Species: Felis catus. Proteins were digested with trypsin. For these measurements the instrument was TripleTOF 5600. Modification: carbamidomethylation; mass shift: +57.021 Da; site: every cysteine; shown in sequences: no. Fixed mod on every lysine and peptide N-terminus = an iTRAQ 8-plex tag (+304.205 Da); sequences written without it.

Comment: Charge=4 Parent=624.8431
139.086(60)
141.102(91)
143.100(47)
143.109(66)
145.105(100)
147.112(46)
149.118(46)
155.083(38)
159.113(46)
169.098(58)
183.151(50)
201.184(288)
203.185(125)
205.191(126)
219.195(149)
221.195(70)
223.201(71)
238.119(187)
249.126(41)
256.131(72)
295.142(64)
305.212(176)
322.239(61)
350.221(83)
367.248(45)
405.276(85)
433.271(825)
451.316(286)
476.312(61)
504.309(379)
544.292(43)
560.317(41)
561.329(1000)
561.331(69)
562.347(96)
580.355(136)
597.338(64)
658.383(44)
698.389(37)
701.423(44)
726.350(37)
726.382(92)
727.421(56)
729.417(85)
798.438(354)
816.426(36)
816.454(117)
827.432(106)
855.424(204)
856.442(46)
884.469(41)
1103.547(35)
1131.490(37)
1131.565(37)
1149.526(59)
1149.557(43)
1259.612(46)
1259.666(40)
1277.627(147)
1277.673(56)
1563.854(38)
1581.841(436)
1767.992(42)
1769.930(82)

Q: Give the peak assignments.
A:
451.316: y1
580.355: y2
727.421: y3
1581.841: y10
884.469: y12^2+
433.271: b1
504.309: b2
561.331: b3
658.383: b4
729.417: b5
816.454: b6
1769.930: b14
562.347: y2-18
1563.854: y10-18
798.438: b6-18
405.276: a1
476.312: a2
701.423: a5
141.102: internal PA-28
155.083: internal GP
169.098: internal PA
597.338: internal PLRTE
726.382: internal PLRTEE
305.212: cleaved tag

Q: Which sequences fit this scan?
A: QAGPASVPLRTEEEFEK
Probability: 99%

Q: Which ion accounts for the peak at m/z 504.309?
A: m/z 504.309 corresponds to b2, i.e. the first 2 residues (QA), charge 1+.

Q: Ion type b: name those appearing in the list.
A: b1, b2, b3, b4, b5, b6 and b14.

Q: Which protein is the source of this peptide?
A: Protein disulfide-isomerase (PDIA3, A0ABI8ACP4), residues 131 to 147.

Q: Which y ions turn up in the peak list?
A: y1, y2, y3, y10 and y12.